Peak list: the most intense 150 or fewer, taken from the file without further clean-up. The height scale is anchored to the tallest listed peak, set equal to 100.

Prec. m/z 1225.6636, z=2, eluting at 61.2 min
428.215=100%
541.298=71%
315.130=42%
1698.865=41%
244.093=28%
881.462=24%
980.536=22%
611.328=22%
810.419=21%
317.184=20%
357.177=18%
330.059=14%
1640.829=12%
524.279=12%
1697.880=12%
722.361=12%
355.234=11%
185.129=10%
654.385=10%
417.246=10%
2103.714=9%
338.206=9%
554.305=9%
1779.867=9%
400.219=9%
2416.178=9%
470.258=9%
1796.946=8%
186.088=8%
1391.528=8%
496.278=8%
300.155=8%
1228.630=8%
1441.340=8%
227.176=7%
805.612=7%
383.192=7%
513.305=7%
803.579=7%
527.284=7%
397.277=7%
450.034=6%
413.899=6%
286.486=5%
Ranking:
1. IADQLIVGGGIANTFVAAQGHNVGK: 0.99
PTMs: none
Molecular formula: C108H176N32O33
Precursor mass error: +2.0 ppm
Matched intensity: 73%
Cleavages seen: 14 of 24
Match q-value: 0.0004
Annotated peaks: 417.246 y4 | 554.305 y5 | 611.328 y6 | 810.419 y8 | 881.462 y9 | 980.536 y10 | 1228.630 y12 | 1640.829 y17 | 1697.880 y18 | 1796.946 y19 | 185.129 b2 | 300.155 b3 | 428.215 b4 | 541.298 b5 | 654.385 b6 | 400.219 y4-NH3 | 722.361 y7-NH3 | 524.279 b5-NH3 | 513.305 a5 | 186.088 internal AN | 227.176 internal LI | 244.093 internal DQ | 315.130 internal ADQ | 355.234 internal QLI | 357.177 internal DQL | 470.258 internal DQLI

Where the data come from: Digestion protease: trypsin.